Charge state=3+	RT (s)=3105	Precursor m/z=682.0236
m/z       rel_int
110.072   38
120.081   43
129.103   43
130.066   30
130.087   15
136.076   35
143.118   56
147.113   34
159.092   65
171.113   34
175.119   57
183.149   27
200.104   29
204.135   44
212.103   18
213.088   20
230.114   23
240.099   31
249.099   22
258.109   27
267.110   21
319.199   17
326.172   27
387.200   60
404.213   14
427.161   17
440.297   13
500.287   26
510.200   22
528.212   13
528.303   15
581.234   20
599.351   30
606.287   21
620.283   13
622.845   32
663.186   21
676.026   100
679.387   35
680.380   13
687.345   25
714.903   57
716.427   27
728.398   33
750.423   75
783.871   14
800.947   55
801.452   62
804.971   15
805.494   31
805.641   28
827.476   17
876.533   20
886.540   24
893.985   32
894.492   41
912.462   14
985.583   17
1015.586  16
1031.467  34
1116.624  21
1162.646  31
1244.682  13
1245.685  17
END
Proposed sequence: QEWTAAIQMAIRLQAEGK 0.99
PTMs: none
Mass error: -4.0 ppm
Share of listed intensity explained: 48%
Backbone bonds with an ion: 12 of 17
From protein: Differentially expressed in FDCP 6 homolog (DEF6, Q9H4E7)
Precursor neutral mass: 2043.049 Da
Residues whose order the peaks leave open: Q1-E2, A10-I11, R12-Q14, A15-E16
Identified fragments:
  147.113 y1
  204.135 y2
  404.213 y4
  801.452 y7
  985.583 y9
  1116.624 y10
  1244.682 y11
  622.845 y11++
  679.387 y12++
  714.903 y13++
  750.423 y14++
  800.947 y15++
  893.985 y16++
  258.109 b2
  129.103 y1-H2O
  130.087 y1-NH3
  240.099 b2-H2O
  427.161 b3-NH3
  528.212 b4-NH3
  912.462 b16-NH3++
  230.114 a2
  676.026 prec-H2O+++
  200.104 internal-QA
  159.092 imm. W
  894.492 y16++ M+1
  1245.685 y11 M+1

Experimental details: The biological material was derived from Homo sapiens. The proteins were cleaved with trypsin. Fragment ions were generated by HCD.